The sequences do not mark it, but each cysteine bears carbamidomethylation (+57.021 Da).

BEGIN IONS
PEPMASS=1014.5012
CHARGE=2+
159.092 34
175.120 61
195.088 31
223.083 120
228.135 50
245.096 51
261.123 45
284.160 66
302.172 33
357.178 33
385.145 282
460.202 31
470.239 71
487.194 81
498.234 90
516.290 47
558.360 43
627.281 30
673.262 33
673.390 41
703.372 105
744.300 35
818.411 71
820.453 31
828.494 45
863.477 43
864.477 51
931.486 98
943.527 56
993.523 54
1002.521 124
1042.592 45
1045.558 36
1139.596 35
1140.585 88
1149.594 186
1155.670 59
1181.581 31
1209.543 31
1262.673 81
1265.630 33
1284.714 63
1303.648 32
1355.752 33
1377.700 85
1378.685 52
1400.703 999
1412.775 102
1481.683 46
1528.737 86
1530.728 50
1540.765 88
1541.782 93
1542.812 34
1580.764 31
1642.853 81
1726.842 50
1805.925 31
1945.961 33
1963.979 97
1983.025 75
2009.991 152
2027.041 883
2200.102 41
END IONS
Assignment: [+27.9949]-GHYTEGAELVDQVLDVVR
Chance of being right: 40%
Other candidates: none
Observed mass: 2026.988 Da
Annotated peaks: 175.12 y1, 828.49 y7, 943.53 y8, 1042.59 y9, 1155.67 y10, 1284.71 y11, 1355.75 y12, 1412.78 y13, 1642.85 y15, 1805.93 y16, 223.08 b2, 487.19 b4, 673.26 b6, 744.30 b7, 195.09 a2

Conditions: This sample is of Sordaria macrospora origin. Conditions of this sample: material: mycelium; medium: biomalt maize medium (BMM), liquid; time: 3 days growth; extract: anti-TagRFP-T pulldown, in-gel tryptic digest. The enzyme used for digestion was trypsin. The spectra were recorded on Q Exactive HF. Note that fragments of known charge are reported as if singly charged.